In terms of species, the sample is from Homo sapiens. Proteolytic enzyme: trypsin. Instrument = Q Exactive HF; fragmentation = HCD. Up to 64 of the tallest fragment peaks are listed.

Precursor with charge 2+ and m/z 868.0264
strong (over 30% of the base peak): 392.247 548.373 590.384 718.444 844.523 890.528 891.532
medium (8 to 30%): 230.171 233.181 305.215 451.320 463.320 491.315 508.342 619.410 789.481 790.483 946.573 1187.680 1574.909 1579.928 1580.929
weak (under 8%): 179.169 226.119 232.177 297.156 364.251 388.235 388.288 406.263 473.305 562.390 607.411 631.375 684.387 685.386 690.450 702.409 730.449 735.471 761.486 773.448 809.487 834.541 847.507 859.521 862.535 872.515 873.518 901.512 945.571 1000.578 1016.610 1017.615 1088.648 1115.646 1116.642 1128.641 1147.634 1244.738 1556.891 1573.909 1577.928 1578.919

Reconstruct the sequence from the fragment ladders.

With a charge of 2+, the precursor at m/z 868.0264 amounts to 1734.038 Da as a neutral molecule.

y ions in order from the C-terminus, measured from water plus a proton (19.018):
y1 451.320: +432.302 = K(+304.21)
y2 508.342: +57.022 = G
y3 607.411: +99.069 = V
y4 735.471: +128.060 = Q
y5 834.541: +99.070 = V
MH+ exceeds the last y ion by 900.50, corresponding to unidentified residues

From a start of one proton (1.007), the b ions read from the N-terminal end:
b1 406.263: +405.256 = T with the terminal +304.21
b? 631.375: +225.112 = possibly P + Q (order not shown)
b? 702.409: +71.034 = A
b? 773.448: +71.039 = A
b? 901.512: +128.064 = Q
b? 1000.578: +99.066 = V
b? 1128.641: +128.063 = Q
From the last b ion up to MH+ less water: 588.39 = possibly K(+304.21) + R (order not shown)

Sequence with mass gaps: [+304.2071]-T[225.112 Da]AAQVQVGK[+304.2071].

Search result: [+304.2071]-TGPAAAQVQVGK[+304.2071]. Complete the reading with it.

225.112 = GPA (calculated 225.111)
Whole peptide: calculated 1734.029 Da, measured 1734.038.

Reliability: firm, 99%
Fragment annotation:
226.119 → GPA internal
297.156 → GPAA internal
305.215 → cleaved tag
406.263 → b1
451.320 → y1
491.315 → y2-NH3
508.342 → y2
590.384 → y3-NH3
607.411 → y3
631.375 → b4
702.409 → b5
718.444 → y4-NH3
735.471 → y4
773.448 → b6
834.541 → y5
873.518 → a7
901.512 → b7
945.571 → y6-NH3
1000.578 → b8
1016.610 → y7-NH3
1128.641 → b9
Looks chimeric with: [+304.2071]-SVVQATPQAPK[+304.2071], charge 2, m/z 867.52; its peaks: y2 548.373, y3 619.410, b5 789.481, y5 844.523, b6 890.528, b8 1115.646